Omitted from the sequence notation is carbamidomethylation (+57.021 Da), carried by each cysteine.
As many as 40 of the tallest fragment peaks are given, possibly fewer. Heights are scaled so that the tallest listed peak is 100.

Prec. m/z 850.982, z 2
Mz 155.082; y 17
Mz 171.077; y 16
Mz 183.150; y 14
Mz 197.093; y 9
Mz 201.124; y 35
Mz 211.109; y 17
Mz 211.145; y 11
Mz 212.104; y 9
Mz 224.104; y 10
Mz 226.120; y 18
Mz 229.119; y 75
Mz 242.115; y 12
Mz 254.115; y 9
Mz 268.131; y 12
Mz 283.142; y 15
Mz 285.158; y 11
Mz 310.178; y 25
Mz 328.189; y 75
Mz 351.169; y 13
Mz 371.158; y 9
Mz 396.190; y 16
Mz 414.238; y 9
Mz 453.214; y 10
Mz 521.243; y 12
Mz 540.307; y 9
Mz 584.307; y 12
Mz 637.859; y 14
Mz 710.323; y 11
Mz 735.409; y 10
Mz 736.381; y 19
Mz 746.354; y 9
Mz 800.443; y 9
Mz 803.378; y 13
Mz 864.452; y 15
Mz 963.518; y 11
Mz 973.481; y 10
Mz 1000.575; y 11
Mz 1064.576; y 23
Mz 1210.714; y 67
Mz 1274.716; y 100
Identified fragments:
y7	735.409
y8	864.452
y9	963.518
y10	1064.576
y12	1274.716
y12^2	637.859
b2	229.119
b3	328.189
y10-CH4SO	1000.575
y12-CH4SO	1210.714
b2-H2O	211.109
b3-H2O	310.178
a2	201.124
int PL-CO	183.150
int PL	211.145
int PLTVE	540.307
Peptide call: EVVVPLTVELM[+15.9949]GTVAK
Confidence: 90%
PTMs: oxidation on M11; Chemical formula: C76H133N17O24S; Monoisotopic mass: 1699.9430 Da; Bond coverage: 7 of 15; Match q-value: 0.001; Protein match: Vascular endothelial growth factor B (VEGFB, P49765); Position in protein: 51-66; Species: Homo sapiens; Precursor neutral mass: 1699.949 Da; Order not fixed by the main ion series: E1-V2, P5-L6, L10-K16

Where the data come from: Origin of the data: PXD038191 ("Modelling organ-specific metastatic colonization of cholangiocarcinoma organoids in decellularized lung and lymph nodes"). Organism(s): Homo sapiens. Recorded for this sample: material: decellularized lung tissue. The peptides come from proteins digested with trypsin. Spectra were acquired by HCD fragmentation; the instrument was Orbitrap Fusion Lumos.